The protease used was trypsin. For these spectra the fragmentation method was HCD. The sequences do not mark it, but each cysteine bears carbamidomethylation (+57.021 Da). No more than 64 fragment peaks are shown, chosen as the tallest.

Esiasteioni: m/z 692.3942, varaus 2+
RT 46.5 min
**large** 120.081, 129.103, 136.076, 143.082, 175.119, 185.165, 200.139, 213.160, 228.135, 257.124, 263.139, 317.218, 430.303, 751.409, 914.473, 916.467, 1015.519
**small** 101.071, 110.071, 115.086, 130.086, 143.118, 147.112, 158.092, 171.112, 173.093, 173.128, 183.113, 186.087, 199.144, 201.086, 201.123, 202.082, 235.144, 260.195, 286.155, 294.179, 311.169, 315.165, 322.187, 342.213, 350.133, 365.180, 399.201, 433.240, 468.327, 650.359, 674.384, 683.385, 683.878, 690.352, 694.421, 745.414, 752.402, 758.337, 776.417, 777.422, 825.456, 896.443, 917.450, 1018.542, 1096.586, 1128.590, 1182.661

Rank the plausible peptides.
LVVRPEMPSSLR
Est. probability: 99%

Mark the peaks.
213.160 is b2, 175.119 is y1, 185.165 is a2, 916.467 is y8, 694.421 is b6, 468.327 is b4, 690.352 is y6, 158.092 is y1-NH3, 825.456 is b7, 683.385 is parent-H2O²⁺, 683.878 is parent-NH3²⁺, 1096.586 is b10

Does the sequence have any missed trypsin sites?
Zero missed sites.

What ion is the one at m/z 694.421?
At m/z 694.421: b6, corresponding to the first 6 residues (LVVRPE), charge 1+.

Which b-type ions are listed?
b2, b4, b6, b7 and b10.